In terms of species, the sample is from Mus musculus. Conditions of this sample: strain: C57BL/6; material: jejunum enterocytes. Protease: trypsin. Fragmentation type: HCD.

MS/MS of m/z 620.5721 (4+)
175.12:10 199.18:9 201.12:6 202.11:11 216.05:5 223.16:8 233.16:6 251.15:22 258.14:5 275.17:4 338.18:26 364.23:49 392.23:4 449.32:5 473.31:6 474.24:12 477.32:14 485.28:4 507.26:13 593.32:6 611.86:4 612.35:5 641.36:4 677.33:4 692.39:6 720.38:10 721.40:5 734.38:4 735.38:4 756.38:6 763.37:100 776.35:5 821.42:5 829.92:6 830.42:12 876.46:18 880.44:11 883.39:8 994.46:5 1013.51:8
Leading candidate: [Acetyl]-RGFAFVTFDDHDTVDKIVVQK
Conf.: leaning, 70%
Other possibilities: anything else (doubtful, 30%)
Neutral mass: 2478.259 Da
Fragment assignments:
202.11 b3^2+
258.14 y2-NH3
275.17 y2
473.31 y4
474.24 b4
641.36 y11^2+
692.39 a6
720.38 b6
756.38 y13^2+
776.35 b13^2+
821.42 b7
829.92 y14^2+
830.42 y14^2+ isotope
880.44 y15^2+
883.39 b15^2+